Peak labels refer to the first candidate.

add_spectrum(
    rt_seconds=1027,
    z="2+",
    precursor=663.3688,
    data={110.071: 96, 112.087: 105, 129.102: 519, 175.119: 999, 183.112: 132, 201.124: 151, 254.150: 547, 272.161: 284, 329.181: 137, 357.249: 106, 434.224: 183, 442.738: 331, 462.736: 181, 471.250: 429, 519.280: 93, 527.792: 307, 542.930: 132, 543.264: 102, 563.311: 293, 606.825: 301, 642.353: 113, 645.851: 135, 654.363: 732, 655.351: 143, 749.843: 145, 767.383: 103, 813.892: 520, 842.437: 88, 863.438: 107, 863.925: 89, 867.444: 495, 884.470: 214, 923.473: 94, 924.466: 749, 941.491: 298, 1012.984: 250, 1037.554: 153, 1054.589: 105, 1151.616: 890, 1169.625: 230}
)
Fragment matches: [(175.119, "y1+"), (884.470, "y8+"), (442.738, "y8++"), (941.491, "y9+"), (471.250, "y9++"), (527.792, "y10++"), (563.311, "y11++"), (606.825, "y12++"), (201.124, "b2+"), (272.161, "b3+"), (1151.616, "b12+"), (543.264, "y4-NH3+"), (867.444, "y8-NH3+"), (434.224, "y8-NH3++"), (923.473, "y9-H2O+"), (924.466, "y9-NH3+"), (462.736, "y9-NH3++"), (1037.554, "y10-NH3+"), (519.280, "y10-NH3++"), (183.112, "b2-H2O+"), (254.150, "b3-H2O+"), (654.363, "p-H2O++"), (329.181, "internal SALG"), (112.087, "imm R-NH3")]
Peptide: LSALGPGGLNRDR
Chance of being right: 99%
Alternative assignments: none close
Modified residues: none; Monoisotopic mass: 1324.7211 Da; Precursor mass error: +1.4 ppm; Backbone bonds with an ion: 6 of 12; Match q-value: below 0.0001; Protein match: DNA-directed RNA polymerase subunit beta (rpoB, B2UQY2); Precursor neutral mass: 1324.723 Da

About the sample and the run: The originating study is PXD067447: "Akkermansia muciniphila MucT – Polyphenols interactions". Species of origin: Akkermansia muciniphila ATCC BAA-835. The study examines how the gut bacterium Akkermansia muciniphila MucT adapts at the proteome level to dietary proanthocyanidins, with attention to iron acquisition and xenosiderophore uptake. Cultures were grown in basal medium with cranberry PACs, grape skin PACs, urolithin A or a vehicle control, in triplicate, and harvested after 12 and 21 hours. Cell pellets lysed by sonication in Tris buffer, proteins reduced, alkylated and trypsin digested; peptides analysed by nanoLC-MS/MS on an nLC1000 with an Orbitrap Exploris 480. Conditions of this sample: strain: MucT (ATCC BAA-835); material: cells; medium: basal medium; treatment: vehicle control; time: 12 h. Digestion of the proteins employed trypsin. Fragmentation by HCD; spectra measured on Orbitrap Exploris 480.